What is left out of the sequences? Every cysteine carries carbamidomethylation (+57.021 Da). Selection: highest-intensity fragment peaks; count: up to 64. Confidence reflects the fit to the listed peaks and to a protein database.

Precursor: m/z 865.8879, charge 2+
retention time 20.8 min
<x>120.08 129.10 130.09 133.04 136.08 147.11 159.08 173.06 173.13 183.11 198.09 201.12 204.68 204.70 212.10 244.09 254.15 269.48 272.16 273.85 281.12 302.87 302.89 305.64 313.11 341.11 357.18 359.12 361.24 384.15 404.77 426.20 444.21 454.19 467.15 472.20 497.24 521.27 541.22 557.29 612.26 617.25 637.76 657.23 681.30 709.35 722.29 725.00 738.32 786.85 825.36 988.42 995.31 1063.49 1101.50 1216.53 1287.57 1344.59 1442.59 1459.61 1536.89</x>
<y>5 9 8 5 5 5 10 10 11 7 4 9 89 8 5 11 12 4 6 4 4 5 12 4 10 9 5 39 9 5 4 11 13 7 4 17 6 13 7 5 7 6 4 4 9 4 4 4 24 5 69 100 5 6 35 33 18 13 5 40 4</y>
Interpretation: ASLN[+0.9840]GADIYSGCCTLK (almost certain, 99%)
Modified residues: deamidation on N4
Mass error: -2.2 ppm
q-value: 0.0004
Protein match: Heterogeneous nuclear ribonucleoprotein L (Hnrnpl, Q8R081)
Location: 246-261
Observed mass: 1729.761 Da
Residues the ladder does not order: A1-S2, T14-L15
Assigned peaks: 988.42 = y8; 825.36 = y7; 1459.61 = y13; 359.12 = internal N[+0.9840]GAD; 1101.50 = y9; 1216.53 = y10; 738.32 = y6; 1287.57 = y11; 521.27 = y4; 444.21 = b5; 1344.59 = y12; 254.15 = b3-H2O; 426.20 = b5-H2O; 244.09 = internal N[+0.9840]GA; 173.13 = internal SL-CO; 173.06 = internal N[+0.9840]G; 159.08 = b2; 681.30 = y5; 201.12 = internal SL; 361.24 = y3; 129.10 = y1-H2O; 130.09 = y1-NH3; 183.11 = internal SL-H2O; 612.26 = b7-H2O; 497.24 = b6-H2O; 272.16 = b3; 357.18 = internal LN[+0.9840]GA; 1442.59 = y13-NH3; 786.85 = y14^2+; 147.11 = y1; 136.08 = immonium Y; 133.04 = immonium C(cam)

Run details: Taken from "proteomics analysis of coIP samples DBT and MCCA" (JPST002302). Derived from Mus musculus. Sample conditions: genotype: wild type; treatment: anti-MCCA antibody pull-down. The proteins were cleaved with trypsin. Fragment spectra were generated by HCD and measured on Q Exactive.